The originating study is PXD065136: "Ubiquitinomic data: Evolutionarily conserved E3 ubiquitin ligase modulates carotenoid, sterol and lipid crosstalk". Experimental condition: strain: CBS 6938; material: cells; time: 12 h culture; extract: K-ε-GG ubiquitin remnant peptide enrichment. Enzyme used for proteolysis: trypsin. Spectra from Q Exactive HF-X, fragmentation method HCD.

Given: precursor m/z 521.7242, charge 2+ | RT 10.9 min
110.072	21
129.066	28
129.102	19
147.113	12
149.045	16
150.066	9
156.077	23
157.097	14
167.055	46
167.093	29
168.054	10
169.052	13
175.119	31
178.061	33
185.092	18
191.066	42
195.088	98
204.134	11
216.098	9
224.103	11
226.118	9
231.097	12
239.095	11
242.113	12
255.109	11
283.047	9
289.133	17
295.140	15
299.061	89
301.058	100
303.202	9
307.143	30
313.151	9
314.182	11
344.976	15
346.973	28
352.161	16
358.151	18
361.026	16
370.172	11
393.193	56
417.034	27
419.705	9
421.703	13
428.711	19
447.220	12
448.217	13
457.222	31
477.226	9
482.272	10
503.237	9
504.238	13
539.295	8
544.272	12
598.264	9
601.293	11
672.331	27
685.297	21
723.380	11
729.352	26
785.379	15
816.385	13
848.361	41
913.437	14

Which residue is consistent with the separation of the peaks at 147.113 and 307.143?
gap=160.030; residue=cysteine (C) with carbamidomethylation; residue mass=160.031

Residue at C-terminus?
Residue: lysine (K).

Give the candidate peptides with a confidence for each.
GHYSYQC(cam)K [0.99]

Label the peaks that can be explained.
110.072 (imm. H); 129.102 (y1-H2O); 147.113 (y1); 167.093 (a2); 195.088 (b2); 289.133 (y2-H2O); 307.143 (y2); 358.151 (b3); 598.264 (y4); 685.297 (y5); 848.361 (y6)